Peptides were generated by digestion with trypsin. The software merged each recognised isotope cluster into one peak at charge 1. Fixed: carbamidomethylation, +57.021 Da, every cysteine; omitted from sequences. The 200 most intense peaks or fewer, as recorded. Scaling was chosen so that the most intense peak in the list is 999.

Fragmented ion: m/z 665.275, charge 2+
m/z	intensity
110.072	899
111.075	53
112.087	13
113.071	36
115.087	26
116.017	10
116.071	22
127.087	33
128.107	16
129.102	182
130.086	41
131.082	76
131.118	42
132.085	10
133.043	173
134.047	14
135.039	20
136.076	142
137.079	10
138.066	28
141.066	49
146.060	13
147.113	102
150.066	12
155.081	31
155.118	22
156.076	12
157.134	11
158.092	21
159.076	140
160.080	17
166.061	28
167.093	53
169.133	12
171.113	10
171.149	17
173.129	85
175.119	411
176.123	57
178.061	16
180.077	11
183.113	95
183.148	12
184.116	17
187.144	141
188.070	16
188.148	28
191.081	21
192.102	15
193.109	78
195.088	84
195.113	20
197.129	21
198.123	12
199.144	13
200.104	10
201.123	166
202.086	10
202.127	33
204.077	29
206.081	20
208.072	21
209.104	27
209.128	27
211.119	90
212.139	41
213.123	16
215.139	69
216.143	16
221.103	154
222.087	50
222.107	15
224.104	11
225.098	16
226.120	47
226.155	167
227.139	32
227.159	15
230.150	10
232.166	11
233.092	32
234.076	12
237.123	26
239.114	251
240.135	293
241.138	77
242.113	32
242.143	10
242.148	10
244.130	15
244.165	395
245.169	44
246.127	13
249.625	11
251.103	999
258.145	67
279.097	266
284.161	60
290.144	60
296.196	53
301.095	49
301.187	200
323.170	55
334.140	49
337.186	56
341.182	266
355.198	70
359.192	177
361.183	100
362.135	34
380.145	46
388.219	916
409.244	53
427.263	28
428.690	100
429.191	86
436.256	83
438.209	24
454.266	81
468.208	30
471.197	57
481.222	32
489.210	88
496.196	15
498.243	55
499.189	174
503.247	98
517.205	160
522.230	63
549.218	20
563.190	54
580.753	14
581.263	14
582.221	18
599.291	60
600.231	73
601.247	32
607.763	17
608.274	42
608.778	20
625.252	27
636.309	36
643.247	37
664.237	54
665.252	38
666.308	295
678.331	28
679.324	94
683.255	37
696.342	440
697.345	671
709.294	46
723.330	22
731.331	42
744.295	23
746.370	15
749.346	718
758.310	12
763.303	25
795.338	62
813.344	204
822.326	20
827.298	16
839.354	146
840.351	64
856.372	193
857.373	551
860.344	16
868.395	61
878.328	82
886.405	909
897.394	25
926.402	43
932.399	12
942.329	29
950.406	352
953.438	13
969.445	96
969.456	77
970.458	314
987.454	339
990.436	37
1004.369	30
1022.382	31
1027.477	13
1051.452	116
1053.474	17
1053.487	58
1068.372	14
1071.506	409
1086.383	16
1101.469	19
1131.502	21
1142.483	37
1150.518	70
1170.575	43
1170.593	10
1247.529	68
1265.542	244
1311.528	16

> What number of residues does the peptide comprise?
It has 11 residues.

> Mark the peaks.
H immonium = 110.072 | H immonium iso1 = 111.075 | y1-H2O = 129.102 | y1-NH3 = 130.086 | Y immonium = 136.076 | Y immonium iso1 = 137.079 | y1 = 147.113 | internal-SGP-H2O = 224.104 | y2-H2O = 226.155 | y2-NH3 = 227.139 | y2-H2O iso1 = 227.159 | internal-SGP = 242.113 | y2 = 244.165 | y2 iso1 = 245.169 | a2 = 251.103 | b2 = 279.097 | y3-NH3 = 284.161 | y3 = 301.187 | b3-H2O = 362.135 | b3 = 380.145 | y4 = 388.219 | a4 = 489.210 | b4-H2O = 499.189 | y5 = 503.247 | b4 = 517.205 | internal-HM[Oxidation]YD = 563.190 | y10^2+ = 607.763 | y7-CH4SO = 749.346 | b6-CH4SO = 763.303 | y7-H2O = 795.338 | y7 = 813.344 | b6 = 827.298 | b7-CH4SO = 878.328 | y8-CH4SO = 886.405 | y8-H2O = 932.399 | b7 = 942.329 | y8 = 950.406 | y9-CH4SO = 987.454 | b9-CH4SO = 1022.382 | y9 = 1051.452 | b9-H2O = 1068.372 | b9 = 1086.383 | y10-CH4SO = 1150.518

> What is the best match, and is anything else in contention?
DYTHM[Oxidation]YDSGPK (99%)

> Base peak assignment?
You are looking at a2 at m/z 251.103, which corresponds to the first 2 residues (DY), charge 1+, minus CO.

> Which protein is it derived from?
Uncharacterized protein LOC118276713 (LOC118276713, A0A9R0EQH3, Spodoptera frugiperda), residues 77 to 87; the same sequence is also encoded elsewhere (other genes: 1).

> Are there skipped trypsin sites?
None present.

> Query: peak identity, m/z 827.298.
The m/z 827.298 peak is b6, meaning the first 6 residues (DYTHMY), charge 1+.